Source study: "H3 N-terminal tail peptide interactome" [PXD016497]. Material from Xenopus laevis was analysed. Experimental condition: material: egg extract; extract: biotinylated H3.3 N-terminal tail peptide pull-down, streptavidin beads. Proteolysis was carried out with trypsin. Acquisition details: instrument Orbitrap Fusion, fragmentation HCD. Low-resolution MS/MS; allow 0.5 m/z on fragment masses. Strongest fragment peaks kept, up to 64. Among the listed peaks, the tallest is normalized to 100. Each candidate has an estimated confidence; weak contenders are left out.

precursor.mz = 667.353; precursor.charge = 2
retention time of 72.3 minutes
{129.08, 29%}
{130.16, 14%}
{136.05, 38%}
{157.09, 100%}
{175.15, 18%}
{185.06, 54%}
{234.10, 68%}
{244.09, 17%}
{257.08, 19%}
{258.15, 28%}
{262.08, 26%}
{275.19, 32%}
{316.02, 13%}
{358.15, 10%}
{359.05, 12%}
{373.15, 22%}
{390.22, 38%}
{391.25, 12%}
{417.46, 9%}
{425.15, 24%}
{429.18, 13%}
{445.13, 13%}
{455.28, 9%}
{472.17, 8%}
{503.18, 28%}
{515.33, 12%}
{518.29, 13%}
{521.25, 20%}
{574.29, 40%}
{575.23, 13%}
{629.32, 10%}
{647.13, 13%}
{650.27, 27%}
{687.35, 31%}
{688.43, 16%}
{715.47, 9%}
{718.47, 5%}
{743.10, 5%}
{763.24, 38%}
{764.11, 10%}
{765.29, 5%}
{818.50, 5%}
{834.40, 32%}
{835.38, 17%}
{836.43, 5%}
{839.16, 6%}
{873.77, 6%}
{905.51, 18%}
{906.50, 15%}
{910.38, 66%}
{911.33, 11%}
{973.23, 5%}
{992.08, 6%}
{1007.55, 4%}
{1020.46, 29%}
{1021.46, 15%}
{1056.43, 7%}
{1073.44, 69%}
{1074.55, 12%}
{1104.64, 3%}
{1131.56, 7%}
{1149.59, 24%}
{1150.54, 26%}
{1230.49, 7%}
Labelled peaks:
  275.19 y2
  390.22 y3
  503.18 y4
  574.29 y5
  687.35 y6
  834.40 y7
  905.51 y8
  1020.46 y9
  1149.59 y10
  185.06 b2
  429.18 b4
  647.13 b6
  129.08 y1-H2O
  257.08 y2-H2O
  258.15 y2-NH3
  373.15 y3-NH3
  1131.56 y10-H2O
  629.32 b6-H2O
  157.09 a2
  472.17 a5
  391.25 y3 isotope
  575.23 y5 isotope
  688.43 y6 isotope
  835.38 y7 isotope
  1021.46 y9 isotope
Ranked matches:
#1 ALEDAFLAIDQK (prob. 99%)
Formula: C60H96N14O20
Calculated monoisotopic mass: 1332.6925 Da
Cleavages seen: 9 of 11
Observed mass: 1332.691 Da
Stretches of unproven order: A1-L2, Q11-K12